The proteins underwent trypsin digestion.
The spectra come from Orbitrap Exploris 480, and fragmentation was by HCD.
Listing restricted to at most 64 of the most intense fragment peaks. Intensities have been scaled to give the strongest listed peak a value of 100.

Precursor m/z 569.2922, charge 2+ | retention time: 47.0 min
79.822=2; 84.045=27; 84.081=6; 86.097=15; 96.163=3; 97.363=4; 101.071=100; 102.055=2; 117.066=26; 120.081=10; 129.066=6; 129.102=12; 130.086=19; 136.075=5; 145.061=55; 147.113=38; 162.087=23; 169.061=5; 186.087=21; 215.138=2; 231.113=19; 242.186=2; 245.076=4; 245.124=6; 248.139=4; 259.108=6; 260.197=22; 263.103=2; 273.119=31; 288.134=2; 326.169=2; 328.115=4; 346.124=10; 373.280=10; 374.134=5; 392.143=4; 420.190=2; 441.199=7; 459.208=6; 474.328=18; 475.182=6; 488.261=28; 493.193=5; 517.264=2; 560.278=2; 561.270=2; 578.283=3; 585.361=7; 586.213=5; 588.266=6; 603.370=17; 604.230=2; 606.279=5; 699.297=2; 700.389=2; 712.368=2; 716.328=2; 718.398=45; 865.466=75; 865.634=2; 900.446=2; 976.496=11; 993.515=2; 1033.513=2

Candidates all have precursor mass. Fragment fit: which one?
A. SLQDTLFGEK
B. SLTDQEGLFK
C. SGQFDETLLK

Option C.

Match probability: 0.99
Fragment matches:
ion	m/z
Imm-E-H2O	84.05
Imm-K-NH3	84.08
Imm-L/I	86.10
Imm-Q	101.07
Imm-E	102.06
a2+	117.07
Imm-F	120.08
y1-H2O+	129.10
y1-NH3+	130.09
b2+	145.06
y1+	147.11
int GQ	186.09
int TL	215.14
y2-H2O+	242.19
int DE	245.08
a3+	245.12
y2+	260.20
int FD	263.10
b3+	273.12
int DET-H2O	328.12
int DET	346.12
y3+	373.28
int FDE-H2O	374.13
int FDE	392.14
b4+	420.19
int DETL	459.21
y4+	474.33
y8-H2O++	488.26
int FDET	493.19
y9-NH3++	517.26
y5-H2O+	585.36
y5+	603.37
y6-H2O+	700.39
y6+	718.40
y7+	865.47
y8-NH3+	976.50
y8+	993.52
y9-NH3+	1033.51